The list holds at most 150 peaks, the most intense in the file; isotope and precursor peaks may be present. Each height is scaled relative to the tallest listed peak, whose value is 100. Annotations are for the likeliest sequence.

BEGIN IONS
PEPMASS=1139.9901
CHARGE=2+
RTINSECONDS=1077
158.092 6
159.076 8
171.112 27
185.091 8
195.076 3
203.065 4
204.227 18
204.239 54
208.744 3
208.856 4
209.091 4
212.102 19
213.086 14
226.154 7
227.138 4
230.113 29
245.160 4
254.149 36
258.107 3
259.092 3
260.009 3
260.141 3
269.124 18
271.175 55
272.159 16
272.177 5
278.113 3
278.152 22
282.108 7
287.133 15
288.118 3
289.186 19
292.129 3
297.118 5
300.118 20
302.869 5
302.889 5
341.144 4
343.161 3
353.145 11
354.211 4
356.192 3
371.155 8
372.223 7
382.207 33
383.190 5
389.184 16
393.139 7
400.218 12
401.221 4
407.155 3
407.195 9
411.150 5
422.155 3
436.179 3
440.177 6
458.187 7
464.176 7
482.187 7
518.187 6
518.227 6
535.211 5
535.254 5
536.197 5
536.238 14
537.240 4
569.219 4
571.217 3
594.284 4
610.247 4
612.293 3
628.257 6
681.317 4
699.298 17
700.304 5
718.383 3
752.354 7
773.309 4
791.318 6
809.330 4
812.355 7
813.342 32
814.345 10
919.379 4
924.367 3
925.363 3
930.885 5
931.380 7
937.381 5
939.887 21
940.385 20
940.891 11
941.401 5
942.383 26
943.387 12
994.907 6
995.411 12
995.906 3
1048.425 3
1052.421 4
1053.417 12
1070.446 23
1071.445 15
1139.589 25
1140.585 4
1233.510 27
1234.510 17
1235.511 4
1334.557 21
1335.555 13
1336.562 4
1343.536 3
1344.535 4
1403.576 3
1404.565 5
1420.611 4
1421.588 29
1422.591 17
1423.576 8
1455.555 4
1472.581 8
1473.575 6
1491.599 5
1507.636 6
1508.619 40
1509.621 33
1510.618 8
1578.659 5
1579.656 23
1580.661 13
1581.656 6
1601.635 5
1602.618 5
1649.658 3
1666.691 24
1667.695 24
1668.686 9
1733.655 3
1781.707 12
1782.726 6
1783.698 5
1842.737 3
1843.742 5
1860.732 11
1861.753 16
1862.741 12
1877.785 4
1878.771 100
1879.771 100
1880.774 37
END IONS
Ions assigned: 159.076 [internal-GT], 171.112 [b2+], 185.091 [internal-PD-CO], 203.065 [internal-DS], 212.102 [internal-TQ-H2O], 213.086 [internal-PD], 230.113 [internal-TQ], 254.149 [b3-H2O+], 258.107 [internal-QE], 259.092 [internal-EQ[+0.9840]], 260.141 [y2-H2O+], 269.124 [internal-GTQ-H2O], 272.159 [b3+], 278.113 [internal-NY], 278.152 [y2+], 282.108 [internal-PDS-H2O], 287.133 [internal-GTQ], 292.129 [internal-YQ], 300.118 [internal-PDS], 341.144 [internal-QPD], 371.155 [internal-PDSA], 372.223 [a4+], 382.207 [b4-H2O+], 383.190 [b4-NH3+], 389.184 [y3-H2O+], 400.218 [b4+], 401.221 [b4+ isotope], 407.155 [internal-ENY], 407.195 [y3+], 422.155 [internal-YEQ[+0.9840]], 458.187 [internal-PDSAS], 518.227 [y4-H2O+], 535.211 [internal-YQEN], 536.197 [internal-ENYE], 536.238 [y4+], 537.240 [y4+ isotope], 594.284 [b6-H2O+], 612.293 [b6+], 681.317 [b7-H2O+], 699.298 [y5+], 700.304 [y5+ isotope], 752.354 [b8-H2O+], 813.342 [y6+], 814.345 [y6+ isotope], 924.367 [y7-H2O+], 925.363 [y7-NH3+], 930.885 [y16-H2O++], 931.380 [y16-NH3++], 939.887 [y16++], 940.385 [y16++ isotope], 940.891 [y16++ 2nd isotope], 941.401 [y16++ 3rd isotope], 942.383 [y7+], 943.387 [y7+ isotope], 994.907 [y17-H2O++], 995.411 [y17-NH3++], 995.906 [y17-NH3++ isotope], 1052.421 [y8-H2O+], 1053.417 [y8-NH3+], 1070.446 [y8+], 1071.445 [y8+ isotope], 1233.510 [y9+], 1234.510 [y9+ isotope], 1235.511 [y9+ 2nd isotope], 1334.557 [y10+], 1335.555 [y10+ isotope], 1336.562 [y10+ 2nd isotope], 1403.576 [y11-H2O+], 1404.565 [y11-NH3+], 1421.588 [y11+], 1422.591 [y11+ isotope], 1491.599 [y12-NH3+], 1508.619 [y12+], 1509.621 [y12+ isotope], 1510.618 [y12+ 2nd isotope], 1649.658 [y14-NH3+], 1666.691 [y14+], 1667.695 [y14+ isotope], 1668.686 [y14+ 2nd isotope], 1781.707 [y15+], 1860.732 [y16-H2O+], 1861.753 [y16-NH3+], 1862.741 [y16-NH3+ isotope], 1878.771 [y16+], 1879.771 [y16+ isotope], 1880.774 [y16+ 2nd isotope]
Best candidate: LGTQPDSASSTYQENYEQ[+0.9840]MK at M+1 (0.90)
Chemical formula: C95H144N24O39S; Bond coverage: 16 of 19; Neutral mass: 2277.966 Da (M+1 peak); Order not fixed by the main ion series: L1-G2, S7-A8, M19-K20

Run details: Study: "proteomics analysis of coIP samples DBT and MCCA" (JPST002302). The sample was obtained from Mus musculus. Conditions of this sample: genotype: wild type; treatment: anti-MCCA antibody pull-down. enzyme=trypsin. The measurements used Q Exactive as the mass spectrometer and HCD for fragmentation.